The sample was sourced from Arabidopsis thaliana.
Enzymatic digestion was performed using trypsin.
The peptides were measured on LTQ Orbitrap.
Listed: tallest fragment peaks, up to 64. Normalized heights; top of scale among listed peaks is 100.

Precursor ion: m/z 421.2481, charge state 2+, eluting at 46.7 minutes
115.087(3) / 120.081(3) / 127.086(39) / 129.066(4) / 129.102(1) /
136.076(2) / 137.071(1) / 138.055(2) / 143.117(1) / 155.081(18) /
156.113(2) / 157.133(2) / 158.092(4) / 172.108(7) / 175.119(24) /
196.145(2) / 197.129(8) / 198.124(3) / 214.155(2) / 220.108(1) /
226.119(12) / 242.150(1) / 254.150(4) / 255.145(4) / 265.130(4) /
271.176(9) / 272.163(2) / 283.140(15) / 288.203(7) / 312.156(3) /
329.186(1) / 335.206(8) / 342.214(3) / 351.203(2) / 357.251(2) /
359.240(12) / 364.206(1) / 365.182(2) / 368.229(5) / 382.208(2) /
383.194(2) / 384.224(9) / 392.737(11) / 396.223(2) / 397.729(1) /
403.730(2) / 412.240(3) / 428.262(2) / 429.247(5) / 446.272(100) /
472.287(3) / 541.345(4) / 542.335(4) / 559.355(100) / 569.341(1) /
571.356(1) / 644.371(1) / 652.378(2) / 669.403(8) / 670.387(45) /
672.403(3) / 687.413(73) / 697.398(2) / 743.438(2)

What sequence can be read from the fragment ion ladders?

For precursor m/z 421.2481 and charge 2+: neutral mass 840.482 Da.

y series, C-terminal residue first, counted from water plus a proton (19.018):
y1 175.119: +156.101 = R
y2 288.203: +113.084 = L/I
y3 359.240: +71.037 = A
y4 446.272: +87.032 = S
y5 559.355: +113.083 = L/I
y6 687.413: +128.058 = Q
From the last y ion up to MH+: 154.08 = a gap (could be G + P, in either order)

b ions: N-terminus first, starting mass one proton (1.007):
b2 155.081: +154.074 = a gap (could be G + P, in either order)
b3 283.140: +128.059 = Q
b4 396.223: +113.083 = L/I

Sequence with mass gaps: {154.074}QLSALR. L = Leu or Ile.

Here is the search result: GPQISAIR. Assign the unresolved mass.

GP weighs 154.074, for the gap of 154.074.
Its calculated mass is 840.482 Da, and the precursor gives 840.482.

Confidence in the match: 99%
Fragment assignments: y4 = 446.272; y5 = 559.355; y6 = 687.413; y6-NH3 = 670.387; a2 = 127.086; y1 = 175.119; b2 = 155.081; b3 = 283.140; y3 = 359.240; internal PQ = 226.119; y7^2 = 392.737; y7-NH3^2 = 384.224; y2-NH3 = 271.176; y6-H2O^2 = 335.206; y6-H2O = 669.403; y2 = 288.203; y4-NH3 = 429.247; a4 = 368.229; a3 = 255.145; y5-NH3 = 542.335; y5-H2O = 541.345; b3-H2O = 265.130; y1-NH3 = 158.092; p-H2O^2 = 412.240; y3-NH3 = 342.214; internal PQ-CO = 198.124; internal QI-CO = 214.155; b4 = 396.223; y4-H2O = 428.262; b2-H2O = 137.071; internal QI = 242.150